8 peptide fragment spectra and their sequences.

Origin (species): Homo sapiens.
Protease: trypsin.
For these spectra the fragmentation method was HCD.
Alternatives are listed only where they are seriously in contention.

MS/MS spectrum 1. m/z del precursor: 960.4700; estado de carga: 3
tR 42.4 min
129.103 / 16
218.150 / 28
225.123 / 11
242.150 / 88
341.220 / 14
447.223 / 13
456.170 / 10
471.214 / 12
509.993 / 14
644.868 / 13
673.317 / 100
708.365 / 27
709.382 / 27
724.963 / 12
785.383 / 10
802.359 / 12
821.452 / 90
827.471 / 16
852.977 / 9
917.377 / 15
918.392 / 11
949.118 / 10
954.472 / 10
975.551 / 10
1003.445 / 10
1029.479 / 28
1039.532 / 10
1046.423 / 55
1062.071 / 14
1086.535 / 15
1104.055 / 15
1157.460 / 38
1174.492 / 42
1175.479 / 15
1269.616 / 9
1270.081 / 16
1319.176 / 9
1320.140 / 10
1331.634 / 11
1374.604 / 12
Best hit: LQVTEHLPEKIESSLQEDEPENDAK isolated at M+1, very likely
Measured neutral mass: 2878.388 Da (M+1 peak)
Fragment matches: y1-H2O = 129.103; y2 = 218.150; b2-NH3 = 225.123; b2 = 242.150; b3 = 341.220; y4 = 447.223; int. PEND = 456.170; b11^2+ = 644.868; y6 = 673.317; b6 = 708.365; b12^2+ = 709.382; y7 = 802.359; b7 = 821.452; b15^2+ = 852.977; y8 = 917.377; p-NH3^3+ = 954.472; y18^2+ = 1029.479; y9 = 1046.423; y10-NH3 = 1157.460; y10 = 1174.492; y22^2+ = 1269.616; y12 = 1374.604

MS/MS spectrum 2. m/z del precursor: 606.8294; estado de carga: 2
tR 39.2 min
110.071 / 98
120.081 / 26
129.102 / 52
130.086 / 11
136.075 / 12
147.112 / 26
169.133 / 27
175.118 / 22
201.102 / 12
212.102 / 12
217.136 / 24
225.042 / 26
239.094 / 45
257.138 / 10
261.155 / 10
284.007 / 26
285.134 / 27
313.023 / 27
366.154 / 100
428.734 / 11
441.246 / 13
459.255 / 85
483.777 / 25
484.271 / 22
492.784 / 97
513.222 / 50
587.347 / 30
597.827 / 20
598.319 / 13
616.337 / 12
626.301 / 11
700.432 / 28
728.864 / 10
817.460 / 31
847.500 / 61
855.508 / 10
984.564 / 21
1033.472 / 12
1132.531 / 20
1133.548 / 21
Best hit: [Acetyl]-WHFIKPTNK, near certain
Measured neutral mass: 1211.644 Da
Fragment matches: H immonium = 110.071; F immonium = 120.081; y1-H2O = 129.102; y1-NH3 = 130.086; y1 = 147.112; a1 = 201.102; int. HF-CO = 257.138; y2 = 261.155; int. HF = 285.134; b2 = 366.154; y4-H2O = 441.246; y4 = 459.255; y8-H2O^2+ = 483.777; y8-NH3^2+ = 484.271; y8^2+ = 492.784; b3 = 513.222; y5 = 587.347; p-H2O^2+ = 597.827; p-NH3^2+ = 598.319; b4 = 626.301; y6 = 700.432; y7 = 847.500; y8 = 984.564

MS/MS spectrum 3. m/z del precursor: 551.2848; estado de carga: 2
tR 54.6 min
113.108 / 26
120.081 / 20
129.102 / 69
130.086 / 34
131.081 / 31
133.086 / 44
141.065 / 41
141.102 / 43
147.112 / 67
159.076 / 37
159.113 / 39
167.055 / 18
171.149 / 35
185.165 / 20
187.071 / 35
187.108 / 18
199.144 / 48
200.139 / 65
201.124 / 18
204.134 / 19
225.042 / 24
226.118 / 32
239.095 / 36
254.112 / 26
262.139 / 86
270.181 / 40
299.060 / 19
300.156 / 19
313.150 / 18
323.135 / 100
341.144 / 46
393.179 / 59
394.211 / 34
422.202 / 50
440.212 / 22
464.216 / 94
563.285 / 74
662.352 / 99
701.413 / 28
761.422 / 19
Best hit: [Gln->pyro-Glu]-QAASVVVAMDK, near certain
Measured neutral mass: 1100.555 Da
Fragment matches: y1-H2O = 129.102; y1-NH3 = 130.086; int. AS-CO = 131.081; int. AS-H2O = 141.065; y1 = 147.112; int. AS = 159.076; int. SV-CO = 159.113; int. VV-CO = 171.149; int. SV = 187.108; int. VV = 199.144; a3 = 226.118; b3 = 254.112; y2 = 262.139; int. VVA = 270.181; a4 = 313.150; b4-H2O = 323.135; b4 = 341.144; y3 = 393.179; b5-H2O = 422.202; b5 = 440.212; y4 = 464.216; y5 = 563.285; y6 = 662.352; y7 = 761.422

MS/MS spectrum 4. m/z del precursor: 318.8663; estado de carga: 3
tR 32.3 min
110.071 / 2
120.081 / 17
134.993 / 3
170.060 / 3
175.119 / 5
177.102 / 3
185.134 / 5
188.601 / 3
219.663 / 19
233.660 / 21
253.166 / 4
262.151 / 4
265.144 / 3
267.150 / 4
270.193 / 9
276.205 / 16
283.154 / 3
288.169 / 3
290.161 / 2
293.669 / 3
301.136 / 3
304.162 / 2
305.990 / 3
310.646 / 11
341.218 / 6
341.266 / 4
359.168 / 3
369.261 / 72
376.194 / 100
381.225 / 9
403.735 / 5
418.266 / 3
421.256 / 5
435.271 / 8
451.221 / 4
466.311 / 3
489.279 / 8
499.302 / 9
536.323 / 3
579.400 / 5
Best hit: IRVPLGGSR, near certain
Measured neutral mass: 953.577 Da
Fragment matches: y1 = 175.119; b3^2+ = 185.134; y4^2+ = 188.601; b4^2+ = 233.660; b2-NH3 = 253.166; y2 = 262.151; b2 = 270.193; y6^2+ = 293.669; a3 = 341.266; y4-NH3 = 359.168; b3 = 369.261; y4 = 376.194; y8^2+ = 421.256; b4 = 466.311; y5 = 489.279; b5 = 579.400

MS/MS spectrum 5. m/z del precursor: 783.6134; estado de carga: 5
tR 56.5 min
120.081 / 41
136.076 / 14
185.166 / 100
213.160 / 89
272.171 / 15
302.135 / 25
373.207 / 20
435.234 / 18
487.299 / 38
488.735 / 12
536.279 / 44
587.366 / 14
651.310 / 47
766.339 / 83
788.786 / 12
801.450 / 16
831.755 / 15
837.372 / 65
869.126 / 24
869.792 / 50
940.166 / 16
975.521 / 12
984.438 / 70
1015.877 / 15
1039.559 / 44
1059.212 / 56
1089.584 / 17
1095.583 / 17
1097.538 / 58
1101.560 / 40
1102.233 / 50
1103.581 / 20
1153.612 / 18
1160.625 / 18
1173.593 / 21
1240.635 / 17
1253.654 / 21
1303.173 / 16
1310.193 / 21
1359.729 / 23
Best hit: VIVSDVQESFIWVRYKRNENQLIIFADDTYPR, very likely
Measured neutral mass: 3913.031 Da
Fragment matches: F immonium = 120.081; Y immonium = 136.076; a2 = 185.166; b2 = 213.160; y2 = 272.171; int. VSD = 302.135; y3 = 435.234; y4 = 536.279; y5 = 651.310; y6 = 766.339; y7 = 837.372; b16^2+ = 975.521; y8 = 984.438; y9 = 1097.538; b29^3+ = 1160.625

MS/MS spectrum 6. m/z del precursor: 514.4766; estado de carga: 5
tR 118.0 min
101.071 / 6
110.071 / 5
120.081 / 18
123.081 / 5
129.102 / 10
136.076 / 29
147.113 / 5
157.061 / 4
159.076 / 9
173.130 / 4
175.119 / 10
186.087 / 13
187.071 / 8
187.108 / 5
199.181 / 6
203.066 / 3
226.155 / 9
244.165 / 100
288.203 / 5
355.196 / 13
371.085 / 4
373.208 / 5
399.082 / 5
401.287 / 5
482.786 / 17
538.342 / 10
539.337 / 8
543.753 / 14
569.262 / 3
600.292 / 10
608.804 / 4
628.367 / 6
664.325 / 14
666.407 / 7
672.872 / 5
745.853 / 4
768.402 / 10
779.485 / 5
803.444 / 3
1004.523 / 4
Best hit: DAEPRPPHGELQYLGQIQHILR isolated at M+1, very likely
Measured neutral mass: 2567.347 Da (M+1 peak)
Fragment matches: Q immonium = 101.071; H immonium = 110.071; Y immonium = 136.076; a2 = 159.076; y1 = 175.119; b2 = 187.071; y2 = 288.203; y3 = 401.287; y8^2+ = 482.786; y4 = 538.342; y9^2+ = 539.337; b10^2+ = 543.753; b5 = 569.262; b11^2+ = 600.292; b12^2+ = 664.325; y5 = 666.407; b13^2+ = 745.853; y6 = 779.485

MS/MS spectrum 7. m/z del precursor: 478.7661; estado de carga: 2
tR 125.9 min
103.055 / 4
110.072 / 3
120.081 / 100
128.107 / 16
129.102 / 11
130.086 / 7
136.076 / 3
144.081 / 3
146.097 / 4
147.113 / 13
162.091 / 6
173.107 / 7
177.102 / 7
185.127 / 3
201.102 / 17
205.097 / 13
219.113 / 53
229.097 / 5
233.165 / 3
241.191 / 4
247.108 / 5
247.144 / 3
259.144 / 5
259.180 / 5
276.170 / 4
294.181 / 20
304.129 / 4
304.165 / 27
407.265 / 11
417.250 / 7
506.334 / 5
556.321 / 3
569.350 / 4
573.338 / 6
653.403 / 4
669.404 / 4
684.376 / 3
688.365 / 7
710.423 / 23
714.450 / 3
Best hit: [Acetyl]-GFGFVLFK, near certain
Measured neutral mass: 955.518 Da
Fragment matches: F immonium = 120.081; y1-H2O = 129.102; y1-NH3 = 130.086; y1 = 147.113; int. FG-CO = 177.102; int. FG = 205.097; a2 = 219.113; b2-H2O = 229.097; b2 = 247.108; int. FV = 247.144; y2-H2O = 276.170; y2 = 294.181; b3 = 304.129; int. GFV = 304.165; y3 = 407.265; int. GFVL = 417.250; y4 = 506.334; y5 = 653.403; y6 = 710.423

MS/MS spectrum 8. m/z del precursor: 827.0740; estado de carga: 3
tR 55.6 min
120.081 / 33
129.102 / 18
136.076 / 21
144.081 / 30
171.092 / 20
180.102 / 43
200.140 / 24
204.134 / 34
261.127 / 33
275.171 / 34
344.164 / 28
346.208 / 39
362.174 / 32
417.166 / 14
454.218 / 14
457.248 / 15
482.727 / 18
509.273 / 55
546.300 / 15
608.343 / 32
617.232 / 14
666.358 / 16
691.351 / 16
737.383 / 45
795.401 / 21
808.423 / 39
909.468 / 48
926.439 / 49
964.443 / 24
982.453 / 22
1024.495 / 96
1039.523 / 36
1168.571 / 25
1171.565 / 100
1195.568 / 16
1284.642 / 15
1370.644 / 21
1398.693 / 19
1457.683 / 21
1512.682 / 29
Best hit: LM[Oxidation]TIAYESGVNLFDTAEVYAAGK, near certain
Measured neutral mass: 2478.200 Da
Fragment matches: F immonium = 120.081; y1-H2O = 129.102; Y immonium = 136.076; y2 = 204.134; b2 = 261.127; y3 = 275.171; b3-H2O = 344.164; y4 = 346.208; b3 = 362.174; b4-H2O = 457.248; y5 = 509.273; b5 = 546.300; y6 = 608.343; b6-H2O = 691.351; y7 = 737.383; y8 = 808.423; y9 = 909.468; b9-H2O = 964.443; b9 = 982.453; y10 = 1024.495; y11 = 1171.565; b11 = 1195.568; y12 = 1284.642; y13 = 1398.693